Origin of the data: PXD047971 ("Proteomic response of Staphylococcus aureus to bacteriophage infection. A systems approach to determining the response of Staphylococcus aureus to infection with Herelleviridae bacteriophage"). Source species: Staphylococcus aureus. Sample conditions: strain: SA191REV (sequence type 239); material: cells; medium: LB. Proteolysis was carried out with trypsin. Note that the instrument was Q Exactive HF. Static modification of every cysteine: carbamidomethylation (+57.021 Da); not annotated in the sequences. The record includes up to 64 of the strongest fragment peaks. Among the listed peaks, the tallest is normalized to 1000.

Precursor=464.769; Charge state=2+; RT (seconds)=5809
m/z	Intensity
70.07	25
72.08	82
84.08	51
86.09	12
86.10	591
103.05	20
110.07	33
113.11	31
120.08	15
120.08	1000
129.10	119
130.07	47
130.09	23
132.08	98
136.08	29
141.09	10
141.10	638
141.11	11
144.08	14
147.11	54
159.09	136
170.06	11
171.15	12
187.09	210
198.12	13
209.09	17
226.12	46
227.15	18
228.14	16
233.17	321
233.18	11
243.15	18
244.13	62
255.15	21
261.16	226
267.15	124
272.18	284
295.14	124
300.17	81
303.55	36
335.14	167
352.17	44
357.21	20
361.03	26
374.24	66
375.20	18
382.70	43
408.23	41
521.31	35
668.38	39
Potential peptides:
  FLFFINK: 0.99
Share of listed intensity explained: 57% | Backbone bonds with an ion: 5 of 6 | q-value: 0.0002 | Neutral mass: 927.523 Da | Residues whose order the peaks leave open: F1-L2
Fragment assignments: imm F (120.08), imm L/I (86.10), a2 (233.17), b2 (261.16), int. FF-CO (267.15), int. FF (295.14), y1-H2O (129.10), y3 (374.24), y2-NH3 (244.13), y1 (147.11), imm K-NH3 (84.08), b3 (408.23), b5 (668.38), y4 (521.31), y1-NH3 (130.09), y3-NH3 (357.21), int. FIN (375.20), y2-H2O (243.15), int. IN (228.14)